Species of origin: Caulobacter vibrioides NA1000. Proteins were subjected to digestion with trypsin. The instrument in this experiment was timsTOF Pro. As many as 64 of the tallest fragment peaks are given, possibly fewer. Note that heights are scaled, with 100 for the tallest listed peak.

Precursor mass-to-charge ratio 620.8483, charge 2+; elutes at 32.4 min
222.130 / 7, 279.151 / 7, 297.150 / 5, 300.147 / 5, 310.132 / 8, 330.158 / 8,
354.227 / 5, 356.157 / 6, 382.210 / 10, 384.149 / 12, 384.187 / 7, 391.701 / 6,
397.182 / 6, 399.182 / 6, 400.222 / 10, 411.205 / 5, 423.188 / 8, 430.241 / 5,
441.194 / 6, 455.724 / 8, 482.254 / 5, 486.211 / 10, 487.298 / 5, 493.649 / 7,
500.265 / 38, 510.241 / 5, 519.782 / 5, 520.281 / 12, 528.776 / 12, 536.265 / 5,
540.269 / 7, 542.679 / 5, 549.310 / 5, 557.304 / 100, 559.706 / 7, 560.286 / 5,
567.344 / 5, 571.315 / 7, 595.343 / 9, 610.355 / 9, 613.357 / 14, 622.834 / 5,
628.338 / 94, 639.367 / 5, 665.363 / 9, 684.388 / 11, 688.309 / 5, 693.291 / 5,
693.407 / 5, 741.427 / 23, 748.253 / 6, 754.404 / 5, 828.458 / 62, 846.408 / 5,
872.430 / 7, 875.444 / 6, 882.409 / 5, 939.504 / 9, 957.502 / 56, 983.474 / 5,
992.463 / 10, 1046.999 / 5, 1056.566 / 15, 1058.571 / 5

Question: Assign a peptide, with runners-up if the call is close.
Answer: LAVESLAPVGER (99%)

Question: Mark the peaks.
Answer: {"557.304": "y5", "628.338": "y6 +A", "741.427": "y7 +L", "828.458": "y8 +S", "957.502": "y9 +E", "1056.566": "y10 +V", "500.265": "b5", "613.357": "b6 +L", "684.388": "b7 +A", "540.269": "y5-NH3", "519.782": "y10-H2O²⁺", "520.281": "y10-NH3²⁺", "482.254": "b5-H2O", "595.343": "b6-H2O"}

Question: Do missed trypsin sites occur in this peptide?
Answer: No site was missed.

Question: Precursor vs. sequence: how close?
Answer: theoretical_mz=620.8484; error=-0.2 ppm.

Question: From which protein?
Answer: Tryptophan--tRNA ligase (trpS, Q9AC05), residues 291 to 302.

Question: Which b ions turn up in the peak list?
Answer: b5, b6 and b7.